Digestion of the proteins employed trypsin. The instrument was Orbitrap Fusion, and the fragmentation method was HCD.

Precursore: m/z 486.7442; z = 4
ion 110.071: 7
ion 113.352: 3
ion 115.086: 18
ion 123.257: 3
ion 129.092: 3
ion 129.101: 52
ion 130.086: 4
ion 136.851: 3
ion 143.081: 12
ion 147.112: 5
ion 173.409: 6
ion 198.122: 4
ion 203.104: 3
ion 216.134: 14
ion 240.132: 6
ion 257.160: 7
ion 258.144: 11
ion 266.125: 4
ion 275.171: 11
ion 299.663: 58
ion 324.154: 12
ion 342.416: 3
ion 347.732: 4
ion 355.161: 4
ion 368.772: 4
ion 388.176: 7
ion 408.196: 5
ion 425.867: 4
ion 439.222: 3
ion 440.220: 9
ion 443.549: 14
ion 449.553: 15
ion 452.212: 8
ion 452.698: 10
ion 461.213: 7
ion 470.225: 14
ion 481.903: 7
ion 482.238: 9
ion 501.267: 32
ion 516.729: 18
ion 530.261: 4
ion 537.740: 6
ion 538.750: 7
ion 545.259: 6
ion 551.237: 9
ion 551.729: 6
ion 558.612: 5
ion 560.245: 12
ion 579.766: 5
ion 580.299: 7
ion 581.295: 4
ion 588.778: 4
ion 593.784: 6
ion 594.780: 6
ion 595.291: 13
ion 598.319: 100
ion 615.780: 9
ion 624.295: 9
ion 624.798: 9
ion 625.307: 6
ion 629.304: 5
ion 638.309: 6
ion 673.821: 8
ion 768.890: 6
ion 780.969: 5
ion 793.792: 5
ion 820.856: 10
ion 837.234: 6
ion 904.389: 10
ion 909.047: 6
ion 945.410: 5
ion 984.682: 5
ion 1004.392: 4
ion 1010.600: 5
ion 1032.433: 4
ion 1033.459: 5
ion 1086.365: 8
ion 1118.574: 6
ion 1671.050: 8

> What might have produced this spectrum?
AAQHHTEEQSKVPPEQK
Conf.: almost certain

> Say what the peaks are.
imm H = 110.071, a2 = 115.086, y1-H2O = 129.101, y1-NH3 = 130.086, b2 = 143.081, y1 = 147.112, internal SK-H2O = 198.122, internal SK = 216.134, y2-H2O = 257.160, y2-NH3 = 258.144, internal QH = 266.125, y2 = 275.171, y5++ = 299.663, internal PPE = 324.154, internal PEQ = 355.161, b7++ = 388.176, b4 = 408.196, b12+++ = 449.553, internal PPEQ = 452.212, b8++ = 452.698, b13+++ = 481.903, prec-H2O++++ = 482.238, y4 = 501.267, b9++ = 516.729, b5 = 545.259, b10-H2O++ = 551.237, b10-NH3++ = 551.729, y14+++ = 558.612, b10++ = 560.245, y5-H2O = 580.299, y5-NH3 = 581.295, y5 = 598.319, b11-NH3++ = 615.780, b11++ = 624.295, b11++ isotope = 624.798, b12++ = 673.821, y13++ = 768.890, b8 = 904.389, b9 = 1032.433

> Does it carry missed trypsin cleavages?
Cleavage did not occur after K11; the total is 1.